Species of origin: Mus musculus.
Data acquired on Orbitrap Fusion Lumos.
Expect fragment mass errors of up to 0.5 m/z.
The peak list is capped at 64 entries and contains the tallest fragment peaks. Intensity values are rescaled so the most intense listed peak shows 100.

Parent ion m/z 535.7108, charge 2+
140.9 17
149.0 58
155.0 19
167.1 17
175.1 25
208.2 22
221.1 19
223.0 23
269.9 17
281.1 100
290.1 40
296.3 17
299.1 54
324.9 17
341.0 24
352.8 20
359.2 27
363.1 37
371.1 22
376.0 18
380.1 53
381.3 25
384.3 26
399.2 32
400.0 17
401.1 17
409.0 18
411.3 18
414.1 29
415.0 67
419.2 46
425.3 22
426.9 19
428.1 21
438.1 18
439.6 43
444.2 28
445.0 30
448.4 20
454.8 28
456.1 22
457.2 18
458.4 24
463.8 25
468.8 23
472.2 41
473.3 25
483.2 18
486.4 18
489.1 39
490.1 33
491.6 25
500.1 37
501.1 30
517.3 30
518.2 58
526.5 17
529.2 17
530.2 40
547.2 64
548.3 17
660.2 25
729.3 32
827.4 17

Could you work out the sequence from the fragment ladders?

The precursor's neutral mass is 1069.407 Da, given m/z 535.7108 and charge 2+.

The y ladder begins at 19.018 (water plus a proton) and is read from the C-terminus:
y1 175.1: +156.1 = R
y2 290.1: +115.0 = D
y3 419.2: +129.1 = E
y4 547.2: +128.0 = K/Q
y5 660.2: +113.0 = L/I
y(n) 827.4: +167.2 = a gap (residues unknown)
Last y ion to whole peptide (MH+): 243.0 = possibly D + K/Q, or E + N, or G + W, or R + S (order not shown)

Combined: [gap 243.0][gap 167.2]L(K/Q)EDR. These steps give only the mass of each gap. L is written for L/I.

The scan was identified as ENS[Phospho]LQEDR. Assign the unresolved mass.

The gap of 243.0 is EN, calculated 243.086.
The gap of 167.2 is S[Phospho], calculated 166.998.
The peptide's calculated mass is 1069.408 Da.

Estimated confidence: near certain
Interpreted peaks:
y1: 175.1
y2: 290.1
y3: 419.2
y4: 547.2
y5: 660.2
y6: 827.4
b3: 411.3
y6-H3PO4: 729.3
y4 iso1: 548.3